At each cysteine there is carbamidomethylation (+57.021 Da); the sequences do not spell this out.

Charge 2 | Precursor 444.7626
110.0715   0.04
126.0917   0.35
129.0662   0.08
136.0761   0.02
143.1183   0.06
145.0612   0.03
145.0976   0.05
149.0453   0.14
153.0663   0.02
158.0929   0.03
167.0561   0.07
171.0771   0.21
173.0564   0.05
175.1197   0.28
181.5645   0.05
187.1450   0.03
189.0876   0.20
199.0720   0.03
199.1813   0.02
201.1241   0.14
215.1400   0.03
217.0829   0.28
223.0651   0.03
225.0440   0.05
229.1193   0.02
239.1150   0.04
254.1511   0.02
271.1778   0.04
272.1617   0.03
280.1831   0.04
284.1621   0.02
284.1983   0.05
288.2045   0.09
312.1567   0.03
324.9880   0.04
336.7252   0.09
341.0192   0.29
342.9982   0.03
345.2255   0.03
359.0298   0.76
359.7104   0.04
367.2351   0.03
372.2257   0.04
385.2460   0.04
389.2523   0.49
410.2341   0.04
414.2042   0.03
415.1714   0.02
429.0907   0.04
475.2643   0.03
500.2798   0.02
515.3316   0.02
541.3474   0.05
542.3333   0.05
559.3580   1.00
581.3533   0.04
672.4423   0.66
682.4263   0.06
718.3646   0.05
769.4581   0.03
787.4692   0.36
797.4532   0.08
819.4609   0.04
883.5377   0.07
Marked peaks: 175.1197 y1 +R, 288.2045 y2 +I, 389.2523 y3 +T, 559.3580 y4 +K[Acetyl], 280.1831 y4^2+, 672.4423 y5 +I, 336.7252 y5^2+, 787.4692 y6 +D, 217.0829 b2 +TD, 158.0929 y1-NH3, 271.1778 y2-NH3, 372.2257 y3-NH3, 541.3474 y4-H2O, 542.3333 y4-NH3, 769.4581 y6-H2O, 199.0720 b2-H2O, 312.1567 b3-H2O, 189.0876 a2, 187.1450 int. TI-CO, 201.1241 int. DI-CO, 215.1400 int. TI, 229.1193 int. DI, 254.1511 int. K[Acetyl]T-H2O, 272.1617 int. K[Acetyl]T, 284.1983 int. IK[Acetyl], 367.2351 int. IK[Acetyl]T-H2O, 385.2460 int. IK[Acetyl]T, 126.0917 imm. K(ac)-NH3, 143.1183 imm. K(ac)
Putative peptide: TDIK[Acetyl]TIR (99%)
Mods: acetylation on K4 | Monoisotopic mass: 887.5076 Da | Intensity explained: 63% | Bonds covered: 6 of 6 | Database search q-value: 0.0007 | Neutral mass: 887.511 Da | Stretches of unproven order: none

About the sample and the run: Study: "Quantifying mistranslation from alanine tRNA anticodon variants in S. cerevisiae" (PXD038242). The sample under study is from Saccharomyces cerevisiae. Recorded for this sample: material: cells; medium: medium lacking leucine and uracil. enzyme=trypsin. The instrument was Orbitrap Eclipse, and the fragmentation method was HCD.